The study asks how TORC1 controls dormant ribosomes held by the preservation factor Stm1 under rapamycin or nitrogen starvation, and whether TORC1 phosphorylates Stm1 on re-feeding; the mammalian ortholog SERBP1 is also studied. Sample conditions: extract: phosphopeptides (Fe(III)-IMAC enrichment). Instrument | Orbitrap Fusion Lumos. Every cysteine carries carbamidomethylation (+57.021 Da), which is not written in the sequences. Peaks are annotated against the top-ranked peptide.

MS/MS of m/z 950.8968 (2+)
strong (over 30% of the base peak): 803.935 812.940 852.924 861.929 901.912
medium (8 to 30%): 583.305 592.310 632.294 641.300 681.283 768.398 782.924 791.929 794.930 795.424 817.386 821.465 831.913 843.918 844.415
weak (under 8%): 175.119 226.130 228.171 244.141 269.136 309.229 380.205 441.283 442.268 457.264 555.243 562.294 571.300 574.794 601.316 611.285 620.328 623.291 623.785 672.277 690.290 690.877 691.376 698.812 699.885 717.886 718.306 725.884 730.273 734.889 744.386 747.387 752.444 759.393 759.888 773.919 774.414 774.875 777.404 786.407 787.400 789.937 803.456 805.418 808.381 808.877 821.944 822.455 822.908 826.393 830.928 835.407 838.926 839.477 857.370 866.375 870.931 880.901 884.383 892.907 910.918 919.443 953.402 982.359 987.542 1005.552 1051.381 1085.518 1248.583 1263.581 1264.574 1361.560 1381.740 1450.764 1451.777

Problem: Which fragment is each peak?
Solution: 175.119 is y(1)+, 555.243 is y(4)+, 718.306 is y(5)+, 982.359 is y(7)+, 730.273 is y(11)++, 228.171 is b(2)+, 442.268 is b(4)+, 752.444 is b(7)+, 919.443 is b(8)+, 244.141 is y(2)-H3PO4+, 457.264 is y(4)-H3PO4+, 620.328 is y(5)-H3PO4+, 884.383 is y(7)-H3PO4+, 1051.381 is y(8)-H3PO4+, 1361.560 is y(11)-H3PO4+, 681.283 is y(11)-H3PO4++, 309.229 is b(3)-H2O+, 821.465 is b(8)-H3PO4+, 1085.518 is b(10)-H3PO4+, 1248.583 is b(11)-H3PO4+, 901.912 is parent-H3PO4++, 822.455 is b(8)-H3PO4+ iso1

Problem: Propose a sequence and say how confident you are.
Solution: VKVDGPRS(+79.97)PS(+79.97)YGRS(+79.97)R, 99%